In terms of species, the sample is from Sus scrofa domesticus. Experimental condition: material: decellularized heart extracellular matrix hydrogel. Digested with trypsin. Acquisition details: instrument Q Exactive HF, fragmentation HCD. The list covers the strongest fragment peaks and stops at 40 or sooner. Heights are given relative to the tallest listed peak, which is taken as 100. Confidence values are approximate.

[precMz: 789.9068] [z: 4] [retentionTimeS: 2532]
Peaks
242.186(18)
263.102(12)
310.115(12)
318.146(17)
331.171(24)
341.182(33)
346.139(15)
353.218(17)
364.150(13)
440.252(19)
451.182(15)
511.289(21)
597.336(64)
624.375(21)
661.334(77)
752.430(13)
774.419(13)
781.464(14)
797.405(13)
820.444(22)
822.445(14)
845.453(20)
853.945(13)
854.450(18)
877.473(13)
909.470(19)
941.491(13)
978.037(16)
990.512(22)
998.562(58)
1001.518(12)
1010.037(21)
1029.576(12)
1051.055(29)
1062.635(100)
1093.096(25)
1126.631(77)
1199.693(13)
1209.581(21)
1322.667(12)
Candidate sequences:
  TSFDTFPDKVAIQLNDTHPALAIPELM[Oxidation]R (high)
Calculated mass: 3155.5961 Da
Backbone bonds with an ion: 11 of 27
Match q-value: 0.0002
Precursor neutral mass: 3155.598 Da
Residues whose order the peaks leave open: T1-D4, T5-V10, N15-H18, A20-L21, P24-R28
Fragment ions: 263.102 is internal FD, 318.146 is b3-H2O, 331.171 is y5^2, 341.182 is internal PDK, 346.139 is internal FDT-H2O, 353.218 is internal PALA, 364.150 is internal FDT, 440.252 is internal PDKV, 451.182 is b4, 511.289 is internal PDKVA, 597.336 is y5-CH4SO, 624.375 is internal PDKVAI, 661.334 is y5, 774.419 is y6, 797.405 is y14^2, 845.453 is y7, 853.945 is y15^2, 854.450 is y15^2 iso1, 909.470 is y16-NH3^2, 978.037 is y18-CH4SO^2, 1001.518 is y18-NH3^2, 1010.037 is y18^2, 1029.576 is y9, 1051.055 is y19-NH3^2, 1062.635 is y10-CH4SO, 1126.631 is y10, 1199.693 is y11-CH4SO, 1209.581 is b11, 1322.667 is b12